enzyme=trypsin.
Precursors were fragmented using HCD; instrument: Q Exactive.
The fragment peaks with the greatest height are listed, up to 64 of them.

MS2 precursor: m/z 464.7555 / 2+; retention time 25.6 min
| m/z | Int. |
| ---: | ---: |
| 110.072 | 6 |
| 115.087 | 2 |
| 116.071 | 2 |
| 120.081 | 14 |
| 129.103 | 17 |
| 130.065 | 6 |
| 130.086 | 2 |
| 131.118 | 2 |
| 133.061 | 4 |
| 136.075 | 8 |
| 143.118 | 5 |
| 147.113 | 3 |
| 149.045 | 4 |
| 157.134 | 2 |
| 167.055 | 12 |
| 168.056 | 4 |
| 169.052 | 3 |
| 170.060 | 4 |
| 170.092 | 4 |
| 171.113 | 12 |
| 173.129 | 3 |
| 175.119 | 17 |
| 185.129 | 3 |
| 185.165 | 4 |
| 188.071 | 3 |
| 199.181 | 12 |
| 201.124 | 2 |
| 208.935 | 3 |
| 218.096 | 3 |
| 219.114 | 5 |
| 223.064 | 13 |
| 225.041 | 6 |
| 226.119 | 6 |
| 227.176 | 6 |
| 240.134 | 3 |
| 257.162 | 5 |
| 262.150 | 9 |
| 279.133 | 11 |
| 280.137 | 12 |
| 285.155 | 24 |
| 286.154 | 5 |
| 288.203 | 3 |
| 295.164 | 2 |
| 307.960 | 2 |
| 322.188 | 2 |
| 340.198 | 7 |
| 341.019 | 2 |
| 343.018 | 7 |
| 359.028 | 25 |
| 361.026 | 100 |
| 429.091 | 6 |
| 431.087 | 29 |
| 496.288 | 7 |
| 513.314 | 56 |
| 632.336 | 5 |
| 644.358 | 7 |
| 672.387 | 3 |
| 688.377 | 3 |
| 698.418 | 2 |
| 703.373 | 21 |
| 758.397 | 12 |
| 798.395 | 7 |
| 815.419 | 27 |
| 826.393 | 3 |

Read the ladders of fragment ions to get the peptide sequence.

Precursor: m/z 464.7555; charge: 2+; neutral mass: 927.496 Da.

Reading the y ions from the C-terminus, with water plus a proton (19.018) as the start:
y1 175.119: +156.101 = R
y2 288.203: +113.084 = L/I
y4 513.314: +225.111 = a mass that would fit P + Q
y5 644.358: +131.044 = M
y6 758.397: +114.039 = N
y7 815.419: +57.022 = G
End of the y ladder to MH+: 113.08 = L/I

From the N-terminus, the b series, with one proton (1.007) as its origin:
b2 171.113: +170.106 = a mass that would fit A + V, or G + L/I
b3 285.155: +114.042 = N

That gives LGNM{225.111}LR; these steps do not settle the rest. L stands for leucine or isoleucine, which have the same mass.

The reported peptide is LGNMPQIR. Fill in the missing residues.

Gap 225.111 -> PQ (225.111)
The whole peptide comes to 927.496 Da, against 927.496 measured.

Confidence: 99%
Peaks accounted for: 175.119 is y1, 288.203 is y2, 513.314 is y4, 257.162 is y4²⁺, 644.358 is y5, 758.397 is y6, 815.419 is y7, 171.113 is b2, 285.155 is b3, 496.288 is y4-NH3, 798.395 is y7-NH3, 143.118 is a2